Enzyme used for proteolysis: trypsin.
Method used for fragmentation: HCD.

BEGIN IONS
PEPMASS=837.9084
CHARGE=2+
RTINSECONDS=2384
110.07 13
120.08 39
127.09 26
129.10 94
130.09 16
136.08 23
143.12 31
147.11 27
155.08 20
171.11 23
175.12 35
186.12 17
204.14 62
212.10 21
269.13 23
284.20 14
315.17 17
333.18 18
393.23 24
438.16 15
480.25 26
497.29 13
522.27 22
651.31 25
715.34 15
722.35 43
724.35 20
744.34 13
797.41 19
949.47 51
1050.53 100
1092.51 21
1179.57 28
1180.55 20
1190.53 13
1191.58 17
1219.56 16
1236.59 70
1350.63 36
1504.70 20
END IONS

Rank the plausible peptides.
1. AVGPNGETLNAEEAFR (0.99)

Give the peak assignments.
120.08 → F immonium
127.09 → internal GP-CO
143.12 → a2
155.08 → internal GP
171.11 → b2
175.12 → y1
212.10 → internal PN
269.13 → internal GPN
393.23 → y3
522.27 → y4
651.31 → y5
715.34 → y13-H2O^2
722.35 → y6
724.35 → y13^2
744.34 → y14-NH3^2
949.47 → y8
1050.53 → y9
1179.57 → y10
1219.56 → y11-NH3
1236.59 → y11
1350.63 → y12
1504.70 → y14